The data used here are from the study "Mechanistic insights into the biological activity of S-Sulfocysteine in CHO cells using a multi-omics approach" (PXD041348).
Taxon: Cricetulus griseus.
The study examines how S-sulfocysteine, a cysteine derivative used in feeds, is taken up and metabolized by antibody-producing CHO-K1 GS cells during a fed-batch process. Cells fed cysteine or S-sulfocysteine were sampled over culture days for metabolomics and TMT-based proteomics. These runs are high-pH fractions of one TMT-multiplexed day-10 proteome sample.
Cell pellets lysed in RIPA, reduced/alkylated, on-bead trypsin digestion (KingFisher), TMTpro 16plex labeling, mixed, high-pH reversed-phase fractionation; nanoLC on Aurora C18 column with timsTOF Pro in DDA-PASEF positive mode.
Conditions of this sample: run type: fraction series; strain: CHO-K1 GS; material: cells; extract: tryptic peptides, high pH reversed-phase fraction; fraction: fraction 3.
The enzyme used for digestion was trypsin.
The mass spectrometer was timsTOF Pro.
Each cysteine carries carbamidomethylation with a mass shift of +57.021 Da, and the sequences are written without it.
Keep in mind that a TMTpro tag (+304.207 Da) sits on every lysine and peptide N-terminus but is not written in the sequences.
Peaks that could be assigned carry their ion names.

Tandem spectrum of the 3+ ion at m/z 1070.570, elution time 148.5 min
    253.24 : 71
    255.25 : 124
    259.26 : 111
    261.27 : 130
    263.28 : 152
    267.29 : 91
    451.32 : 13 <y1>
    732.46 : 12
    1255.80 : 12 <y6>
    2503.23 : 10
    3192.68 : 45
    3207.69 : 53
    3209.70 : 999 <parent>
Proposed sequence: STDLPLNIECFMNDKDVSAK, 0.60
Measured neutral mass: 3208.688 Da